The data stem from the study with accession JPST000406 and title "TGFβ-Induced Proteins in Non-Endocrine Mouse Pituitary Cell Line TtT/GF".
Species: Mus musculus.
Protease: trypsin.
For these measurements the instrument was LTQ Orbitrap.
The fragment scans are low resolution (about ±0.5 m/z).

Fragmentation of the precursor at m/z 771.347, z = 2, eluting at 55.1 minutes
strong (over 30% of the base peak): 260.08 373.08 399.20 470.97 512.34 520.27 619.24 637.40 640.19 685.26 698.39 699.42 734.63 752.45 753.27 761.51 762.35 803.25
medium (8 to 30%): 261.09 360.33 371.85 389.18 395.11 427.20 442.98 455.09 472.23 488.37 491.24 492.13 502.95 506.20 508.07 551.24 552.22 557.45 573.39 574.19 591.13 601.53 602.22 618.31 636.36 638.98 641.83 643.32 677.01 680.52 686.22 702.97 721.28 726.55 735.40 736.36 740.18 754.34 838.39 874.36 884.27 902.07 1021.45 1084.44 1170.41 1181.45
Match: GMATC[Carbamidomethyl]FAYGQTGSGK[Label:13C(6)]
How sure: 0.99
Not ruled out: none close
Calculated mass: 1540.6746 Da
Explained intensity: 16%
Bond coverage: 7 of 14
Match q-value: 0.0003
Stretches of unproven order: G1-A3, G9-Q10, T11-K15
Assigned peaks:
- b3+, 260.08
- y5+, 455.09
- b5-H2O+, 502.95
- y11++, 591.13
- y7+, 640.19
- y12++, 641.83
- y8+, 803.25
- y9+, 874.36
- b8-H2O+, 884.27
- y10+, 1021.45
- b11-H2O+, 1170.41
- y11+, 1181.45